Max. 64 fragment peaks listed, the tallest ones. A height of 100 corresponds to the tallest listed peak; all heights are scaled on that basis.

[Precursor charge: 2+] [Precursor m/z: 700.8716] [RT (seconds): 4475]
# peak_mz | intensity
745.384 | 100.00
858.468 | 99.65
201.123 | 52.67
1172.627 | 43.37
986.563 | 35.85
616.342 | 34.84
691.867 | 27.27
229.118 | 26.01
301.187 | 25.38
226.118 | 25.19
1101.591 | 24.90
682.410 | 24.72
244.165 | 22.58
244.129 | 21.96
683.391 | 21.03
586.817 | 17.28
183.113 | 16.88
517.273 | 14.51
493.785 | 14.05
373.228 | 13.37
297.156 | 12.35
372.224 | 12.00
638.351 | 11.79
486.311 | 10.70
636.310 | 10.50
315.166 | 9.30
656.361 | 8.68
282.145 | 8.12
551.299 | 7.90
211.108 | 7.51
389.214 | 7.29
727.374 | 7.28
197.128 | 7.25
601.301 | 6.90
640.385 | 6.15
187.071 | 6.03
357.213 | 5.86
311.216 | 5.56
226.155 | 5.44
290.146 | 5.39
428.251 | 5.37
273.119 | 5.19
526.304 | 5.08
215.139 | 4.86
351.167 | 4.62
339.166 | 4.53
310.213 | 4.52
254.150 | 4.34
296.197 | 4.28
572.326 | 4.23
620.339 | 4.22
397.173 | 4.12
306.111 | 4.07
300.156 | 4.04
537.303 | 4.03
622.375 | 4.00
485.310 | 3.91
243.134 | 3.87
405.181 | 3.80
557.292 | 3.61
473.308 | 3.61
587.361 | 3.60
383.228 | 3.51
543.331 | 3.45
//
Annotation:
- 290.15: y2 +DR
- 389.21: y3 +V
- 517.27: y4 +Q
- 616.34: y5 +V
- 745.38: y6 +E
- 858.47: y7 +I
- 986.56: y8 +K
- 493.79: y8++
- 1101.59: y9 +D
- 551.30: y9++
- 1172.63: y10 +A
- 586.82: y10++
- 229.12: b2 +EV
- 300.16: b3 +A
- 656.36: b6 +DKI
- 273.12: y2-NH3
- 727.37: y6-H2O
- 211.11: b2-H2O
- 282.15: b3-H2O
- 397.17: b4-H2O
- 638.35: b6-H2O
- 201.12: a2
- 691.87: precursor-H2O++
- 187.07: internal AD
- 215.14: internal IE-CO
- 243.13: internal IE
- 244.13: internal DK
- 315.17: internal ADK
- 357.21: internal DKI
- 428.25: internal ADKI
Interpretation: EVADKIEVQVDR
Match confidence: near certain, 99%
Mods: none
Monoisotopic mass: 1399.7307 Da
Precursor mass error: -1.5 ppm
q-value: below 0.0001
Neutral mass: 1399.729 Da
Stretches of unproven order: E1-V2, D11-R12

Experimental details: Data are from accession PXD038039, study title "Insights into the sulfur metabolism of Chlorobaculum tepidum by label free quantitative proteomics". The specimen is from Chlorobaculum tepidum TLS. The sample: material: whole cell lysate; time: 40 hours post incubation. Peptides were produced with trypsin as the protease. Fragmented by HCD.